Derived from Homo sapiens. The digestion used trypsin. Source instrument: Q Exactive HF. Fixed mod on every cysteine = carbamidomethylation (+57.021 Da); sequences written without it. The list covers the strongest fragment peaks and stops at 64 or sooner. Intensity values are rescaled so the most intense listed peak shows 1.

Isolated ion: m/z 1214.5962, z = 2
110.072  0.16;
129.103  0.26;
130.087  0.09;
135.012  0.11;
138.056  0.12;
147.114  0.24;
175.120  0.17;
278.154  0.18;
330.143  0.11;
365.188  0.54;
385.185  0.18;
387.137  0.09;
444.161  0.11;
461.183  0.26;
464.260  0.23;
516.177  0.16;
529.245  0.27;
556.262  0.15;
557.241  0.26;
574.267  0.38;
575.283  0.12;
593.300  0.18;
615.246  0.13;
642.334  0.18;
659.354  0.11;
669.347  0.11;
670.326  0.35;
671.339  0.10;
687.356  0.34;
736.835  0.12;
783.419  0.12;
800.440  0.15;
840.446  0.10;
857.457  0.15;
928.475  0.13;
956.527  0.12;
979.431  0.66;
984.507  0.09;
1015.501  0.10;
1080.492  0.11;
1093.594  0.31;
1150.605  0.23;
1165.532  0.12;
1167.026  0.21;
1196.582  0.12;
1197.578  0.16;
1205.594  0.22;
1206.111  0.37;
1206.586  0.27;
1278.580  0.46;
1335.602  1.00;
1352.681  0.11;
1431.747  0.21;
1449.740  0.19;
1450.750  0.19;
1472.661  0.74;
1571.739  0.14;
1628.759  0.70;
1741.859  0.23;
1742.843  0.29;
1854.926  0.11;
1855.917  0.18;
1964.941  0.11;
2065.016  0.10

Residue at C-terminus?
Lysine, K.

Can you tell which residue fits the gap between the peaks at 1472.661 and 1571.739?
gap=99.078; residue=valine (V); residue mass=99.068

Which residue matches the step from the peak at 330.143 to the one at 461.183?
gap=131.040; residue=methionine (M); residue mass=131.040

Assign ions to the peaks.
147.114 -> y1, 278.154 -> y2, 365.188 -> y3, 464.260 -> y4, 593.300 -> y5, 979.431 -> y8, 1080.492 -> y9, 1278.580 -> y11, 1335.602 -> y12, 1472.661 -> y13, 736.835 -> y13^2+, 1571.739 -> y14, 1628.759 -> y15, 1741.859 -> y16, 1854.926 -> y17, 984.507 -> y18^2+, 330.143 -> b4, 461.183 -> b5, 574.267 -> b6, 687.356 -> b7, 800.440 -> b8, 857.457 -> b9, 956.527 -> b10, 1093.594 -> b11, 1150.605 -> b12, 1449.740 -> b15, 1964.941 -> b19, 129.103 -> y1-18, 130.087 -> y1-17, 575.283 -> y5-18, 444.161 -> b5-17, 556.262 -> b6-18, 557.241 -> b6-17, 669.347 -> b7-18, 670.326 -> b7-17, 783.419 -> b8-17, 840.446 -> b9-17, 1431.747 -> b15-18, 1205.594 -> prec-18^2+, 387.137 -> internal PCE, 516.177 -> internal PCEE, 615.246 -> internal PCEEV, 110.072 -> imm. H, 1450.750 -> b15 iso1, 1855.917 -> y17 iso1

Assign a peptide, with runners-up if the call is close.
AGSNMLLIGVHGPTTPCEEVSMK (almost certain)